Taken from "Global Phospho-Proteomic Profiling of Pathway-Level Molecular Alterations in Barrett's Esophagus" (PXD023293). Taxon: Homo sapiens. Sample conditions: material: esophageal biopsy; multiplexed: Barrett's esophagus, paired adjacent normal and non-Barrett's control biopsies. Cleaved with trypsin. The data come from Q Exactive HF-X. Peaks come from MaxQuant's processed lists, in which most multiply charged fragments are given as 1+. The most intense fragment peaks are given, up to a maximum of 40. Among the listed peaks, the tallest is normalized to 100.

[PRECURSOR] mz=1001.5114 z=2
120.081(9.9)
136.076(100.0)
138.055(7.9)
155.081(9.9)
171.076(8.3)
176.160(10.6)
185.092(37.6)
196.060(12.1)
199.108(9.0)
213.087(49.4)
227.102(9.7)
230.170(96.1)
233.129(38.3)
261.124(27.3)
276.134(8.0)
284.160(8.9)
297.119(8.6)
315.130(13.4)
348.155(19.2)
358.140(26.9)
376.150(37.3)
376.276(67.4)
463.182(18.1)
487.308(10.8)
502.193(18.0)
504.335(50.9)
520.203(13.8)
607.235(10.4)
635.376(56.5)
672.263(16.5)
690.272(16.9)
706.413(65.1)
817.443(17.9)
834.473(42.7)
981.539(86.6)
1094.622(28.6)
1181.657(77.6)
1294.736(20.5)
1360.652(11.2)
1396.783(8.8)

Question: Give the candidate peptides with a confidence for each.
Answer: DPYSGSTISLFQAMQK[TMT6plex]
Match confidence: almost certain, 99%

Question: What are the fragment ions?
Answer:
  120.08 imm. F
  136.08 imm. Y
  185.09 a2
  213.09 b2
  230.17 tag ion
  233.13 internal-PY-CO
  261.12 internal-PY
  276.13 internal-FQ
  348.16 a3
  358.14 b3-H2O
  376.15 b3
  376.28 y1
  463.18 b4
  487.31 y2-NH3
  502.19 b5-H2O
  504.34 y2
  520.20 b5
  607.24 b6
  635.38 y3
  690.27 b7-H2O
  706.41 y4
  817.44 y5-NH3
  834.47 y5
  981.54 y6
  1094.62 y7
  1181.66 y8
  1294.74 y9